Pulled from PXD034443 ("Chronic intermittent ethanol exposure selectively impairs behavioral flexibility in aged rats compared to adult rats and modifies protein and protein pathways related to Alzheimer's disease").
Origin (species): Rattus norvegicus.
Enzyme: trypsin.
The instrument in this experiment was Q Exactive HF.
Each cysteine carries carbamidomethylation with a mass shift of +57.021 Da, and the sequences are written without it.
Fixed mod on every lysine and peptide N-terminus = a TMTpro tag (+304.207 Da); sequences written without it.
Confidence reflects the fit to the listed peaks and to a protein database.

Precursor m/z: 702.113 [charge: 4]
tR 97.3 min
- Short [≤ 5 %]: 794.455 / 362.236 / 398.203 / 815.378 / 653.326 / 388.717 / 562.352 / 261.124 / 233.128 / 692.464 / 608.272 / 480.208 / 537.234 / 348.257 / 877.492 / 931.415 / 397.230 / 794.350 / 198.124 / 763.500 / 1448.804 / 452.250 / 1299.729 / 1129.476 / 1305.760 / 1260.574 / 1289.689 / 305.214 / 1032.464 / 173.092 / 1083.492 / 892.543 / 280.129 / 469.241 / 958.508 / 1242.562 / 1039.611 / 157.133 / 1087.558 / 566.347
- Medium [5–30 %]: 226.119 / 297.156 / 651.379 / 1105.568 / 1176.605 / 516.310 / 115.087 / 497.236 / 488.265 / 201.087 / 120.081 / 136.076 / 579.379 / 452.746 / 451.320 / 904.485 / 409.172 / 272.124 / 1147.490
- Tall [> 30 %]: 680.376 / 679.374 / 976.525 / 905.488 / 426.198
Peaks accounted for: 451.320 y1 | 579.379 y2 | 692.464 y3 | 763.500 y4 | 892.543 y5 | 1039.611 y6 | 1299.729 y8 | 452.250 b1 | 653.326 b3 | 931.415 b5 | 1032.464 b6 | 1147.490 b7 | 1260.574 b8 | 562.352 y2-17 | 1083.492 b7-64 | 1129.476 b7-18 | 1242.562 b8-18 | 120.081 imm F | 136.076 imm Y | 305.214 whole tag
Rank 1: M(+15.99)SNYDTDLFVPYFEAIQK (confidence 90%)
Molecular formula: C117[13C]14H195N23[15N]4O38S | Intensity explained: 11% | Bond coverage: 13 of 17 | Protein: Alanine--tRNA ligase, cytoplasmic (Aars1, P50475) | Protein positions: 255-272 | Measured neutral mass: 2804.423 Da | Residues the ladder does not order: S2-N3, Y4-D5, F9-V10, P11-Y12